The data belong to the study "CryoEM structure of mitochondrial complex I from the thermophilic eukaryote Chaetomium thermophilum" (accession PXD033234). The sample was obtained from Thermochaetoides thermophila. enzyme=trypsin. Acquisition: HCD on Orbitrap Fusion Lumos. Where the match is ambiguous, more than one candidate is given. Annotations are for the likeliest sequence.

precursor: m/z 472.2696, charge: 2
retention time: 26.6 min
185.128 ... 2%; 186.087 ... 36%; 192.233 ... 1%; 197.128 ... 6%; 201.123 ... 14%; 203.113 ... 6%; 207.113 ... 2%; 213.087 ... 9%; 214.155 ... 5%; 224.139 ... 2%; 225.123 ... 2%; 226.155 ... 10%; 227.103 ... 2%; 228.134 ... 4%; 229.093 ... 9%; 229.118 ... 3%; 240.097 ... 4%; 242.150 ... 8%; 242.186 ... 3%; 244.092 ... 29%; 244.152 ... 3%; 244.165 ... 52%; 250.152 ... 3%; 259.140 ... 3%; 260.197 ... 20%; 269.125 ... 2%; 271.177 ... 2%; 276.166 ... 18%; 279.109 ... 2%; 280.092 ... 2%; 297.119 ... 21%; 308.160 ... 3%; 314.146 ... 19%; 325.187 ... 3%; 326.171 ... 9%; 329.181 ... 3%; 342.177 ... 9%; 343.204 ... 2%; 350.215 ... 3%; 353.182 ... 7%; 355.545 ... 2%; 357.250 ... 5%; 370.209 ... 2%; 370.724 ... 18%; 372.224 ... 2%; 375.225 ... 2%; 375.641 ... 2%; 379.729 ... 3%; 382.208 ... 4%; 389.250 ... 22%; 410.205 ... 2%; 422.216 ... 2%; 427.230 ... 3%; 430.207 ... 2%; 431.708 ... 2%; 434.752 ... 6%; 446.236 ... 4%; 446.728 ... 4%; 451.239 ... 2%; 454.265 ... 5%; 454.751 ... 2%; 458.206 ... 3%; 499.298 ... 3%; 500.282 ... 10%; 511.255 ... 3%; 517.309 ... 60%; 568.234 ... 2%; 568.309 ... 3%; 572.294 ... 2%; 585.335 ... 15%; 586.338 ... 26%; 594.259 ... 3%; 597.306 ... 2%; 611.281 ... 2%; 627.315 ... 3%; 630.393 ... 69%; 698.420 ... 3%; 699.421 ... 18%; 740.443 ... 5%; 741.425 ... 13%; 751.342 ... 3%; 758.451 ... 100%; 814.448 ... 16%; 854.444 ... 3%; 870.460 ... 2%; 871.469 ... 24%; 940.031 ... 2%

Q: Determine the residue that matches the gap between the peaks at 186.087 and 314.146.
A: The spacing of 128.059 matches glutamine (Q), whose residue mass is 128.059.

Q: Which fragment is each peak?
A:
  276.166 y2 +TR
  389.250 y3 +L
  517.309 y4 +Q
  630.393 y5 +I
  758.451 y6 +Q
  379.729 y6^2
  186.087 b2 +GQ
  314.146 b3 +Q
  427.230 b4 +I
  259.140 y2-17
  372.224 y3-17
  499.298 y4-18
  500.282 y4-17
  250.152 y4-18^2
  740.443 y6-18
  741.425 y6-17
  370.724 y6-18^2
  434.752 y7-18^2
  297.119 b3-17
  410.205 b4-17
  214.155 int QI-28
  242.150 int QI
  370.209 int QQI

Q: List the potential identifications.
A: {"GQQIQLTR": "99%"}
Likely interfering peptide: AGDINNLPK, 2+, precursor 471.26. Ions: b3 244.092, y2 244.165, y3 357.250, y5 585.335, y6 698.420